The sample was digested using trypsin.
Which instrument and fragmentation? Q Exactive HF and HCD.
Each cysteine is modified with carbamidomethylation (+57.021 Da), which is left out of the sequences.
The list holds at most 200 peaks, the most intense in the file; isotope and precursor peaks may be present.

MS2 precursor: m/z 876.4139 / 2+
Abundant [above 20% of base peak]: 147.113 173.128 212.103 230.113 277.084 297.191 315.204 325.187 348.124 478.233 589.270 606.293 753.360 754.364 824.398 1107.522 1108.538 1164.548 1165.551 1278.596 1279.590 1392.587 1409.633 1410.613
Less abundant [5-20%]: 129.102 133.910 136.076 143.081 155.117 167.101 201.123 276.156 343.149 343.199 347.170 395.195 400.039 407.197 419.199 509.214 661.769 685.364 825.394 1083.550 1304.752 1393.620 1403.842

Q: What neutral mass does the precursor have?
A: 1750.813 Da. Working: subtract the proton mass 1.00728 from the m/z, then multiply by 2.

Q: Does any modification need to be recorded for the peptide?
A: Nope.

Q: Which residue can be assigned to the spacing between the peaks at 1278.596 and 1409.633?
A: Gap of 131.037 observed, consistent with residue mass 131.040 for methionine (M).

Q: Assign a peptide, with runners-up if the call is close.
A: AASIMNGPWAFQAMEK
ID confidence: firm, 99%

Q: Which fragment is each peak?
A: 129.102 is y1-18; 143.081 is b2; 147.113 is y1; 173.128 is internal SI-28; 201.123 is internal SI; 212.103 is b3-18; 230.113 is b3; 276.156 is y2; 315.204 is a4; 325.187 is b4-18; 343.199 is b4; 347.170 is internal AFQ; 407.197 is y3; 478.233 is y4; 589.270 is y5-17; 606.293 is y5; 753.360 is y6; 754.364 is y6 isotope; 824.398 is y7; 825.394 is y7 isotope; 1107.522 is y9; 1164.548 is y10; 1165.551 is y10 isotope; 1278.596 is y11; 1279.590 is y11 isotope; 1409.633 is y12

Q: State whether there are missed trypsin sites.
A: Zero.

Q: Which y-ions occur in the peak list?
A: y1, y2, y3, y4, y5, y6, y7, y9, y10, y11 and y12.